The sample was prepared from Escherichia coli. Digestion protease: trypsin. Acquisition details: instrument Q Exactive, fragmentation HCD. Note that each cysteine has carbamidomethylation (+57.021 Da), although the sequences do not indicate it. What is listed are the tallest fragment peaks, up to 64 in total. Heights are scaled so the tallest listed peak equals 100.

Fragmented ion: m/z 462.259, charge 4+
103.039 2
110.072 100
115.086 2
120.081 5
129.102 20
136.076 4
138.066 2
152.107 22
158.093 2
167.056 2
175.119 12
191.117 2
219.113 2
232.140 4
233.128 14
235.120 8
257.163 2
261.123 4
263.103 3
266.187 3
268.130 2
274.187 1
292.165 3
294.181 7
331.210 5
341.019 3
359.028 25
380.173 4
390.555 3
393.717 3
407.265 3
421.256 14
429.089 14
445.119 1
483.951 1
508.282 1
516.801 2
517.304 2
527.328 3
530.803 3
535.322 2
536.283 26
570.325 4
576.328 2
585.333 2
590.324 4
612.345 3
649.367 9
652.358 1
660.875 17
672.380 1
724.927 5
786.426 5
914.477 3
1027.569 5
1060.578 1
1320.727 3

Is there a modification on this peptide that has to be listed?
Yes. To report: crotonylation on K6.

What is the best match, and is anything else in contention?
HPYKPK(cr)LQHIDFVR
Conf.: 99%
Lower-ranked matches: nothing close

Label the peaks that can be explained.
imm. H 110.072, y4 536.283, y10++ 660.875, int PY-CO 233.128, y3 421.256, y1 175.119, y5 649.367, b2 235.120, int PK(cr) 294.181, y8 1027.569, imm. F 120.081, y6 786.426, y11++ 724.927, imm. Y 136.076, b3-H2O 380.173, b9-H2O++ 590.324, int PY 261.123, y13+++ 570.325, b8++ 530.803, int YK 292.165, y9++ 612.345, y6++ 393.717, int DF 263.103, y7 914.477, int PK(cr)L 407.265, int PK(cr)-CO 266.187, y1-NH3 158.093, int PK(cr)LQ 535.322, y2-NH3 257.163, int PK(cr)LQH 672.380, y10-NH3++ 652.358, y2 274.187

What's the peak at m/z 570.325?
m/z 570.325 corresponds to y13+++, i.e. the last 13 residues (PYKPKLQHIDFVR), charge 3+.

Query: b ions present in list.
b2 and b8.

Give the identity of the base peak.
Ion imm. H is the peak at m/z 110.072: the immonium ion of histidine.